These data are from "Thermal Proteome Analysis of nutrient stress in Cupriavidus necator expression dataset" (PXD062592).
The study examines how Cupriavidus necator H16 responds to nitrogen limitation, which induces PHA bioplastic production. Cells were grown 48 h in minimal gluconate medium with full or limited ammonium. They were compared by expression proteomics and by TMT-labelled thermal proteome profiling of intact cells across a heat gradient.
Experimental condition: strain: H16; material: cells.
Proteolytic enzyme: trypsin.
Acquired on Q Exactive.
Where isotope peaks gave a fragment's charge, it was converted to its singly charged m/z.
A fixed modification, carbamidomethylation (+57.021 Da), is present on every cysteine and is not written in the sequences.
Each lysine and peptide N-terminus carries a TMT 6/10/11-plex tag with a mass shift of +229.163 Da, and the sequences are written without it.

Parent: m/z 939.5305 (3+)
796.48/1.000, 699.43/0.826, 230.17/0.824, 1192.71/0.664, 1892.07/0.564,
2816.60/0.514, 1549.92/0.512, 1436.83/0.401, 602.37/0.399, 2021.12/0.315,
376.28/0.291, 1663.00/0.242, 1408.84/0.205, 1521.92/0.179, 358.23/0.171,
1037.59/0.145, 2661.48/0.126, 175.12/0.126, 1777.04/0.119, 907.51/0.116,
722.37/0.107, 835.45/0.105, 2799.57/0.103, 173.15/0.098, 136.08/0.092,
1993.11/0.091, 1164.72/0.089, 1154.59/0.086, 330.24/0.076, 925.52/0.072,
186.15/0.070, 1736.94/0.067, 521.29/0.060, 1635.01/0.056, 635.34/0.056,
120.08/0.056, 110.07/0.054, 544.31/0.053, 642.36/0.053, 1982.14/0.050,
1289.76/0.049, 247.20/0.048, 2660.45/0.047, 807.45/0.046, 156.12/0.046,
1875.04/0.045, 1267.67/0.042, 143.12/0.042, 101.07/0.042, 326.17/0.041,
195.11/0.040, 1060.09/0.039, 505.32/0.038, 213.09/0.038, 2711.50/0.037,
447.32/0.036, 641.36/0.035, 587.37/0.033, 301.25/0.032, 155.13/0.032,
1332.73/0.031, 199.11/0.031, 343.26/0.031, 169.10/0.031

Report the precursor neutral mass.
2815.570 Da, the result of (m/z minus 1.00728) times 3.

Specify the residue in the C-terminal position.
K = lysine.

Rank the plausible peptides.
QYNSIKPFLINDEPPPEK (confident)

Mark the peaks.
m/z 101.07: imm. Q
m/z 120.08: imm. F
m/z 136.08: imm. Y
m/z 195.11: PP internal
m/z 230.17: tag ion
m/z 330.24: a(1)
m/z 358.23: b(1)
m/z 376.28: y(1)
m/z 505.32: y(2)
m/z 521.29: b(2)
m/z 602.37: y(3)
m/z 635.34: b(3)
m/z 699.43: y(4)
m/z 722.37: b(4)
m/z 796.48: y(5)
m/z 835.45: b(5)
m/z 907.51: y(6)-H2O
m/z 925.52: y(6)
m/z 1154.59: y(8)
m/z 1164.72: a(6)
m/z 1192.71: b(6)
m/z 1267.67: y(9)
m/z 1289.76: b(7)
m/z 1408.84: a(8)
m/z 1436.83: b(8)
m/z 1521.92: a(9)
m/z 1549.92: b(9)
m/z 1635.01: a(10)
m/z 1663.00: b(10)
m/z 1777.04: b(11)
m/z 1875.04: b(12)-NH3
m/z 1892.07: b(12)
m/z 1982.14: y(13)
m/z 2021.12: b(13)
m/z 2816.60: p

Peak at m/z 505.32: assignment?
The ion y(2) accounts for m/z 505.32: the last 2 residues (EK), charge 1+.